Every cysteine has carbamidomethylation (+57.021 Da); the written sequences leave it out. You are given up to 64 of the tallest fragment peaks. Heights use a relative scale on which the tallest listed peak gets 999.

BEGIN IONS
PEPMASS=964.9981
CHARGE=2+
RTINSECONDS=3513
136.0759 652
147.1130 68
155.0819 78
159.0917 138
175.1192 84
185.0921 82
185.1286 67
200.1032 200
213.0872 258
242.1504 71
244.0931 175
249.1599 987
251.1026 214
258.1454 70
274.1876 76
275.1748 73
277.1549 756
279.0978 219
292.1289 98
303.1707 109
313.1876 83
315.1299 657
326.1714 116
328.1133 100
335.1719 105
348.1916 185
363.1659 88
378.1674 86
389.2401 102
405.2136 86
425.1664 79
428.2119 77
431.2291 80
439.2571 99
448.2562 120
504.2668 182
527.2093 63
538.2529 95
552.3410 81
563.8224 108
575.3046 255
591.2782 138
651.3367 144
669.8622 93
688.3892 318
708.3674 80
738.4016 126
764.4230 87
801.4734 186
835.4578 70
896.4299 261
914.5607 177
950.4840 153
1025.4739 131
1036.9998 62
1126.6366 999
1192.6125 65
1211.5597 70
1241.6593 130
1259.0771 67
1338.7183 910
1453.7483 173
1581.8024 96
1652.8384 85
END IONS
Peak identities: y1+ at 147.1130 | y3+ at 389.2401 | y4+ at 504.2668 | y5+ at 575.3046 | y6+ at 688.3892 | y7+ at 801.4734 | y8+ at 914.5607 | y10+ at 1126.6366 | y10++ at 563.8224 | y11+ at 1241.6593 | y12+ at 1338.7183 | y12++ at 669.8622 | y13+ at 1453.7483 | y15+ at 1581.8024 | y16+ at 1652.8384 | b2+ at 277.1549 | b3+ at 348.1916 | b4+ at 405.2136 | b6+ at 591.2782 | y2-H2O+ at 258.1454 | a2+ at 249.1599 | int(DP-CO) at 185.0921 | int(LA) at 185.1286 | int(AGA) at 200.1032 | int(DP) at 213.0872 | int(LAG) at 242.1504 | int(GAD) at 244.0931 | int(LAGA) at 313.1876 | int(AGAD) at 315.1299 | int(PDL) at 326.1714 | int(DPD) at 328.1133 | int(DPDP) at 425.1664 | int(PDLL) at 439.2571 | int(PDPDL) at 538.2529 | int(PDLLL) at 552.3410 | int(PDPDLL) at 651.3367 | immonium Y at 136.0759
Top hit: YLAGADPDPDLLLADLEK
Match confidence: 99%
Close rivals: none
Chemical formula: C87H137N19O30 | Theoretical neutral mass: 1927.9779 Da | Mass error: +2.0 ppm | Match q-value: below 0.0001 | From protein: Elongation factor G (FRAAL2131, Q0RNV6) | Protein positions: 216-233 | Protein's organism: Frankia alni | Neutral mass: 1927.982 Da

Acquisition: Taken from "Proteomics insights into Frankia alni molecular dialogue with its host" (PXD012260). Taxonomy: Frankia alni ACN14a. The sample: strain: ACN14a. Proteins were proteolysed with trypsin. Spectra from Q Exactive.